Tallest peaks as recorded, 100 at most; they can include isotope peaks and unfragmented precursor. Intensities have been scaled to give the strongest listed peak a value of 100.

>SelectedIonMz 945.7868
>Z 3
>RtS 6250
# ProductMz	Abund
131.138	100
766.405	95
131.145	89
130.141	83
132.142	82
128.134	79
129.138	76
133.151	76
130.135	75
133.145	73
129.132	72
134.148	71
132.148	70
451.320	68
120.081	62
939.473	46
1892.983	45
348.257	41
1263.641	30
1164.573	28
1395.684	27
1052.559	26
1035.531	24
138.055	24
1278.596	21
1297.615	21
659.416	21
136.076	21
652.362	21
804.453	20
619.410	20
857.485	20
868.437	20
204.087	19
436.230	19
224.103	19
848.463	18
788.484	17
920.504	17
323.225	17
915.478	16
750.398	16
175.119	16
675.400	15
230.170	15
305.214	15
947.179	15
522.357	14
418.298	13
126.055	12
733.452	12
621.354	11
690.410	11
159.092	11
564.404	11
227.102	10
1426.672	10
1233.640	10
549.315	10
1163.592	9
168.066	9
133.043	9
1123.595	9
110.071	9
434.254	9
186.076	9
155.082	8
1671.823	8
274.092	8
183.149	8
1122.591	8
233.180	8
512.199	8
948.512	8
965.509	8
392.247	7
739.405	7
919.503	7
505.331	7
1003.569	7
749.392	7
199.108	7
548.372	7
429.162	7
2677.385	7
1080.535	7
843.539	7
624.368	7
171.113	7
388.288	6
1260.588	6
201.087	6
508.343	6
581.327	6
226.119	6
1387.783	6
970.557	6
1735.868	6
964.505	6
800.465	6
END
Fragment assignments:
y1 +R: 175.119
y4 +GFG: 436.230
y5 +I: 549.315
y7 +EA: 749.392
y8 +V: 848.463
y9 +A: 919.503
b1 +(+304.21)-E: 434.254
b2 +F: 581.327
b3 +A: 652.362
b4 +N: 766.405
b6 +PT: 964.505
a3: 624.368
int. PTDD: 429.162
imm(F): 120.081
cleaved tag: 305.214
reporter ion: 128.134
reporter ion: 129.132
reporter ion: 129.138
reporter ion: 130.135
reporter ion: 130.141
reporter ion: 131.138
reporter ion: 131.145
reporter ion: 132.142
reporter ion: 132.148
reporter ion: 133.145
reporter ion: 133.151
reporter ion: 134.148
Top candidate: (+304.21)-EFANPTDDTFMVEDAVEAIGFGR - 99%
Intensity explained: 54%; Bonds covered: 11 of 22; Protein: Synaptic vesicle 2-related protein (Svop, Q9Z2I7); Taxon: Rattus norvegicus; Measured neutral mass: 2834.339 Da; Stretches of unproven order: P5-T6, D7-D14, E17-A18, G20-G22

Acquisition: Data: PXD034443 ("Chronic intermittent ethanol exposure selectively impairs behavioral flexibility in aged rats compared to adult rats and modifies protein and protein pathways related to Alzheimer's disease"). This one is from Rattus norvegicus. The sample: material: hippocampus; time: aged (70 weeks old at start); tmt mix: ethanol gavage and water gavage rats; fraction: 16. The proteins were cleaved with trypsin. Spectra from Q Exactive HF.